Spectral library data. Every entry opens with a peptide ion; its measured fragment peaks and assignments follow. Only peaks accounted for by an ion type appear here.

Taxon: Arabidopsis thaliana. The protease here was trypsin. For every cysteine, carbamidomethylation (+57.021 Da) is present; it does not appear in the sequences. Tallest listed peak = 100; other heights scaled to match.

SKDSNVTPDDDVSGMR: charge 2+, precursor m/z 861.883
1507.6541|20 y14+
1392.6040|15 y13+
1191.5341|23 y11+
1092.4620|72 y10+
991.4130|100 y9+
853.3710|11 precursor-NH3++
852.8920|9 precursor-H2O++
779.3460|15 y7+
732.3540|15 b7+
715.3340|11 b7-NH3+
714.3400|8 b7-H2O+
664.3110|11 y6+
631.3120|23 b6+
614.2820|13 b6-NH3+
549.2830|20 y5+
515.2160|9 b5-NH3+
331.1620|12 b3+
216.1360|22 b2+
175.1200|16 y1+
Confidence in the match: 99%

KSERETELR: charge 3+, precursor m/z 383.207
786.4080|1 y6-NH3+
647.3310|3 y5+
518.2920|3 y4+
510.2590|79 y8++
501.2530|4 y8-H2O++
466.7420|6 y7++
417.2450|1 y3+
402.2220|3 y6++
377.5310|20 precursor-NH3+++
373.1820|1 internal SER
288.2020|22 y2+
271.1770|1 y2-NH3+
217.0810|1 internal SE
189.0870|1 internal SE-CO
175.1190|7 y1+
173.0920|1 b3++
158.0920|2 y1-NH3+
112.0870|1 imm. R-NH3
102.0550|3 imm. E
101.1080|1 a1+
86.0970|5 imm. L/I
84.0810|100 imm. K-NH3
84.0450|2 imm. E-H2O
Confidence in the match: 99%